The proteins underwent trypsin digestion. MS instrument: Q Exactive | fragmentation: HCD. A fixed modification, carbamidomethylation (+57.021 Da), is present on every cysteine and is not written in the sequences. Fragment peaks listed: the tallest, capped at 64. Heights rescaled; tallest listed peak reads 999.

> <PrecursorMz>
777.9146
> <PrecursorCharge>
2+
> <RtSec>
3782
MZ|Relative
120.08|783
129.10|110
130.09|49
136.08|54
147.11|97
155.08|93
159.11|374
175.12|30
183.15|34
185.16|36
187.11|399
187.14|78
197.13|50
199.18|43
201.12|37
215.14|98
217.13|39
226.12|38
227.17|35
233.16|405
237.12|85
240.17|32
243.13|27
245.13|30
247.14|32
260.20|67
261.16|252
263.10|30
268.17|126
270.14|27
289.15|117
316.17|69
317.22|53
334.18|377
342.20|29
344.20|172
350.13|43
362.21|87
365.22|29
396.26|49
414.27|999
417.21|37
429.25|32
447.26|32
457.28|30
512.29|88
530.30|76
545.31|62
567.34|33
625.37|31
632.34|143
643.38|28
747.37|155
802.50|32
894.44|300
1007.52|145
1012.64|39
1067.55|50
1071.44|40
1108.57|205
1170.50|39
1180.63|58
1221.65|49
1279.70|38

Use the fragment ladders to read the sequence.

With a charge of 2+, the precursor at m/z 777.9146 amounts to 1553.815 Da as a neutral molecule.

In the y series, reading runs from the C-terminus and begins at water plus a proton (19.018):
y1 147.11: +128.09 = K
y2 260.20: +113.09 = L/I
y3 317.22: +57.02 = G
y4 414.27: +97.05 = P
y5 545.31: +131.04 = M
y6 632.34: +87.03 = S
y7 747.37: +115.03 = D
y8 894.44: +147.07 = F
y9 1007.52: +113.08 = L/I
y10 1108.57: +101.05 = T
y11 1221.65: +113.08 = L/I
Subtracting the last y ion from MH+: 333.17 = a gap that this step does not resolve

In the b series, reading runs from the N-terminus and begins at a proton (1.007):
b2 187.11: +186.10 = possibly S + V (order not shown)
b3 334.18: +147.07 = F
b4 447.26: +113.08 = L/I

That gives [186.10 Da]FLTLFDSMPGLK; these steps do not settle the rest. Leu and Ile weigh the same, so both are written L.

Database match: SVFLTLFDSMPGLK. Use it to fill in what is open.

The gap of 186.10 is SV, calculated 186.100.
The whole peptide comes to 1553.816 Da, against 1553.815 measured.

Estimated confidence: 99%
Peak assignments: y1 147.11; y2 260.20; y3 317.22; y4 414.27; y5 545.31; y6 632.34; y7 747.37; y8 894.44; y9 1007.52; y10 1108.57; y11 1221.65; b2 187.11; b3 334.18; b4 447.26; y1-H2O 129.10; y1-NH3 130.09; y4-H2O 396.26; b3-H2O 316.17; b4-H2O 429.25; b5-H2O 530.30; b6-H2O 643.38; a2 159.11; PG internal 155.08; LT-CO internal 187.14; LT-H2O internal 197.13; LT internal 215.14; FL-CO internal 233.16; VF internal 247.14; FL internal 261.16; FD internal 263.10; PGL internal 268.17; FLT-H2O internal 344.20; FDS internal 350.13; FLT internal 362.21; immonium F 120.08